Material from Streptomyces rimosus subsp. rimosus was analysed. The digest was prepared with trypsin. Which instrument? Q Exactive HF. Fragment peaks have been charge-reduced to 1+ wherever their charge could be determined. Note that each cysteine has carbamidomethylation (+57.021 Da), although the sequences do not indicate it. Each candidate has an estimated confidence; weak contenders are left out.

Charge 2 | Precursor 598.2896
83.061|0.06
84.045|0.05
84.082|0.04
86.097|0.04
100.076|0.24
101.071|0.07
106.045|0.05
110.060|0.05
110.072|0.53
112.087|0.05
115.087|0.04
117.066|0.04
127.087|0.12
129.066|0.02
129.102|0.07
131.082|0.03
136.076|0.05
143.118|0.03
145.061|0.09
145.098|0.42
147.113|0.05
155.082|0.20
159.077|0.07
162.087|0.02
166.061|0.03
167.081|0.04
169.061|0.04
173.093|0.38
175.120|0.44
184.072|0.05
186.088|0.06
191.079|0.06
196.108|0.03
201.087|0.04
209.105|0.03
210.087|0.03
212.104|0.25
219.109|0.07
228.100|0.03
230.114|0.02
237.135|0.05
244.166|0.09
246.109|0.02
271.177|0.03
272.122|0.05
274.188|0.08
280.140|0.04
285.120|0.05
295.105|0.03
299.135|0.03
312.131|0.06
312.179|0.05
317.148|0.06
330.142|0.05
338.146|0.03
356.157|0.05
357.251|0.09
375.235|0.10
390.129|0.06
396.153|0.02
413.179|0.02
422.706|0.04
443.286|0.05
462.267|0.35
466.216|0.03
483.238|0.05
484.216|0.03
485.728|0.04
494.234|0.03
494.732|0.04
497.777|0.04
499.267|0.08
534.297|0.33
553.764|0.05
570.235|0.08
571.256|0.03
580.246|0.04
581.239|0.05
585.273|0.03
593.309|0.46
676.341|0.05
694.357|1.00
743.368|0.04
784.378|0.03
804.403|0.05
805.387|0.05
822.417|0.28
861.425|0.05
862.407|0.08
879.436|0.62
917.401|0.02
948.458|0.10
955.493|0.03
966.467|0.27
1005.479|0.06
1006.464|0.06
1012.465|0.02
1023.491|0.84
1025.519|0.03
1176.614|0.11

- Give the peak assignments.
  175.120 [y1 +R]; 274.188 [y2 +V]; 375.235 [y3 +T]; 462.267 [y4 +S]; 593.309 [y5 +M]; 694.357 [y6 +T]; 822.417 [y7 +Q]; 879.436 [y8 +G]; 966.467 [y9 +S]; 1023.491 [y10 +G]; 173.093 [b2 +AT]; 230.114 [b3 +G]; 317.148 [b4 +S]; 676.341 [y6-H2O]; 804.403 [y7-H2O]; 805.387 [y7-NH3]; 861.425 [y8-H2O]; 862.407 [y8-NH3]; 948.458 [y9-H2O]; 1005.479 [y10-H2O]; 1006.464 [y10-NH3]; 553.764 [y11-H2O(2+)]; 155.082 [b2-H2O]; 212.104 [b3-H2O]; 299.135 [b4-H2O]; 356.157 [b5-H2O]; 484.216 [b6-H2O]; 145.098 [a2]; 117.066 [int. GS-CO]; 131.082 [int. TG-CO]; 145.061 [int. GS]; 159.077 [int. TG]; 186.088 [int. GQ]; 228.100 [int. TGS-H2O]; 246.109 [int. TGS]; 330.142 [int. GSGQ]; 84.045 [imm. Q-NH3]; 101.071 [imm. Q]; 112.087 [imm. R-NH3]

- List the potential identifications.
  ATGSGQTMSTVR
Probability correct: 0.99